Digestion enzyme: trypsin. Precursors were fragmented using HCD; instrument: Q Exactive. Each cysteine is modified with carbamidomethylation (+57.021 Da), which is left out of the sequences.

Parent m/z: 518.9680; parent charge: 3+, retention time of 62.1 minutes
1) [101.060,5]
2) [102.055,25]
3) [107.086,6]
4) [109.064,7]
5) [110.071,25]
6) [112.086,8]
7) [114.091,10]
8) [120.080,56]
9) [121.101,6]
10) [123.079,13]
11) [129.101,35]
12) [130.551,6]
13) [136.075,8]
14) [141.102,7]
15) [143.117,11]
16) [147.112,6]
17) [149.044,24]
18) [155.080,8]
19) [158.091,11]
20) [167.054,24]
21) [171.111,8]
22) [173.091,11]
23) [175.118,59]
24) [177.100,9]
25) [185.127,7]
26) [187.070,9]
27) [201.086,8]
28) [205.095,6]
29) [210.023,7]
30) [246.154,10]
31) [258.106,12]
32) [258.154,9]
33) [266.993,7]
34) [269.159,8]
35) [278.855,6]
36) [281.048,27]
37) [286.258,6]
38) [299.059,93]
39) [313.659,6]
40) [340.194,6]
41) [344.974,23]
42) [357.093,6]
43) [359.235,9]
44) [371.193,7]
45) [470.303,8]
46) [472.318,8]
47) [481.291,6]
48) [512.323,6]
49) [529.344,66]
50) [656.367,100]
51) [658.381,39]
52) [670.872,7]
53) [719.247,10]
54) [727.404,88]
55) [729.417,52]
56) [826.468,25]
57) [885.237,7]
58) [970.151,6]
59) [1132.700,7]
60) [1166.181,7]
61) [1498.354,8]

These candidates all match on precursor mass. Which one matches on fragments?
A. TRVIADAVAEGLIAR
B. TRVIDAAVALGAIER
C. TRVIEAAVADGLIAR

It is A, TRVIADAVAEGLIAR. The counts of b and y ions that match are 12 for A, 8 for B and 7 for C.

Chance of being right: 99%
Interpreted peaks:
175.118 → y1
246.154 → y2
359.235 → y3
472.318 → y4
529.344 → y5
658.381 → y6
729.417 → y7
258.154 → b2
470.303 → b4
656.367 → b6
727.404 → b7
826.468 → b8
158.091 → y1-NH3
340.194 → b3-NH3
143.117 → internal AV-CO
171.111 → internal AV
173.091 → internal AE-CO
185.127 → internal IA
187.070 → internal AD
201.086 → internal AE
258.106 → internal ADA
102.055 → imm E
112.086 → imm R-NH3